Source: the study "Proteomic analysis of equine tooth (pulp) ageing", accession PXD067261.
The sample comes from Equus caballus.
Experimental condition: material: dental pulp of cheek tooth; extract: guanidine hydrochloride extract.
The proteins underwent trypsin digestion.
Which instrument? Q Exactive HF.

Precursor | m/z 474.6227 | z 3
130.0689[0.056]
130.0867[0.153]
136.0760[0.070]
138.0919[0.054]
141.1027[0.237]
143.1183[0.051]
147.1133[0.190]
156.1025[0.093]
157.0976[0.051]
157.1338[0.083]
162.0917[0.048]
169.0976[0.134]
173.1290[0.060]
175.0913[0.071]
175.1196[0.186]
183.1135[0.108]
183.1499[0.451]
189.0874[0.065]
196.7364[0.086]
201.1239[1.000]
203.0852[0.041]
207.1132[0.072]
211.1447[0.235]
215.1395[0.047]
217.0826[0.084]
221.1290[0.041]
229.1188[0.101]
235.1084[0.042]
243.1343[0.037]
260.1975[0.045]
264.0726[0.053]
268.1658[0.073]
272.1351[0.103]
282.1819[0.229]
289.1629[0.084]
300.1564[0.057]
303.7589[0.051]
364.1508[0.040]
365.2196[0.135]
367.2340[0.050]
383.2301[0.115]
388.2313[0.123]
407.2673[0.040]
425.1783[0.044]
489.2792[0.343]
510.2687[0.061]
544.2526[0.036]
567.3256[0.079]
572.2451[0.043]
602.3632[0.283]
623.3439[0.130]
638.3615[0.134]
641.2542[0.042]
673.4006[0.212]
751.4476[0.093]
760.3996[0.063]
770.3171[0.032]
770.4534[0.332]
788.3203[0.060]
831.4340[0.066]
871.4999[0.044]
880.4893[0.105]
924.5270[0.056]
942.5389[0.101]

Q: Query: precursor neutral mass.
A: The neutral mass is 1420.846 Da, from (m/z − 1.00728) × 3.

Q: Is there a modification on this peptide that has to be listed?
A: None.

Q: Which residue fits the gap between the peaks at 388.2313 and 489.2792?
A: Delta = 101.0479; match: threonine (T) (residue mass 101.0477).

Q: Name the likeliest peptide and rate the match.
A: VGIPIATPALTVNR [99%]

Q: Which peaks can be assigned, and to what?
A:
  175.1196 y1 +R
  289.1629 y2 +N
  388.2313 y3 +V
  489.2792 y4 +T
  602.3632 y5 +L
  673.4006 y6 +A
  770.4534 y7 +P
  871.4999 y8 +T
  942.5389 y9 +A
  157.0976 b2 +VG
  367.2340 b4 +IP
  272.1351 y2-NH3
  924.5270 y9-H2O
  268.1658 int(GIP)
  282.1819 int(PIA)
  383.2301 int(PIAT)
Probable co-eluting peptide: DLFSEAHSEFLK [z=3] - y1 147.1133, b2 229.1188, y2 260.1975, y3 407.2673, y5 623.3439, y6 760.3996, y7 831.4340